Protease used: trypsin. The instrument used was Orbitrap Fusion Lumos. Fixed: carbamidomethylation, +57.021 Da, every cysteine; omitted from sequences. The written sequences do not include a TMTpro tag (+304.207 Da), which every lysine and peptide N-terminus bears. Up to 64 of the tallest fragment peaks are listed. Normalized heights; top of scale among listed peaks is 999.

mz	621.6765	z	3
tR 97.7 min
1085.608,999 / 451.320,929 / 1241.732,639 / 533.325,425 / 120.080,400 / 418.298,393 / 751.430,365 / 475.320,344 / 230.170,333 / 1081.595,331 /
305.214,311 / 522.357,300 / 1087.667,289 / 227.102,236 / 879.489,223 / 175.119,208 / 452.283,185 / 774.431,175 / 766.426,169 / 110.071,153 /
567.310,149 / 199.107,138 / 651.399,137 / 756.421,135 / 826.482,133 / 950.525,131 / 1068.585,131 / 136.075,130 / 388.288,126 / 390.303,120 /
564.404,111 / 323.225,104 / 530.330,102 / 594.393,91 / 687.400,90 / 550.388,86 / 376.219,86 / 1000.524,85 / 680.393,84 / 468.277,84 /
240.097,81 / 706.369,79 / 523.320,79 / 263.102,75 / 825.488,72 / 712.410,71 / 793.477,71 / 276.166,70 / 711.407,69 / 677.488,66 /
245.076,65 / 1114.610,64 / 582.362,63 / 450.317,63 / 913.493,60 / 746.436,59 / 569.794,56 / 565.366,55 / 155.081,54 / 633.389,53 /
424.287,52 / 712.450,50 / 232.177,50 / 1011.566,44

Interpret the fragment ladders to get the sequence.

The uncharged mass of the precursor at m/z 621.6765 (3+) is 1862.008 Da.

Beginning at water plus a proton (19.018), read the y ions from the C-terminus:
y1 451.320: +432.302 = K(+304.21)
y2 522.357: +71.037 = A
y3 651.399: +129.042 = E
y4 766.426: +115.027 = D
y5 913.493: +147.067 = F
Subtract the last y ion from the whole peptide (MH+): 949.52 = an unread stretch

Reading from the N-terminal end, the b series starts at a proton (1.007):
b1 418.298: +417.291 = L/I with the terminal +304.21
b2 475.320: +57.022 = G
b4 751.430: +276.110 = a gap that may be E + F (this step gives no order)
b5 879.489: +128.059 = Q
b6 950.525: +71.036 = A

Sequence with mass gaps: LG[276.110]QAFDEAK. Mass does not tell L from I, so L stands for either.

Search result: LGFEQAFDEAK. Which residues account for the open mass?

276.110: FE, 276.111 by calculation
The whole peptide comes to 1862.007 Da, against 1862.008 measured.

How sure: 99%
Peak labels: 120.080 [immonium F], 305.214 [cleaved tag], 390.303 [a1], 418.298 [b1], 451.320 [y1], 475.320 [b2], 522.357 [y2], 594.393 [a3], 633.389 [y3-H2O], 651.399 [y3], 751.430 [b4], 766.426 [y4], 879.489 [b5], 913.493 [y5], 950.525 [b6]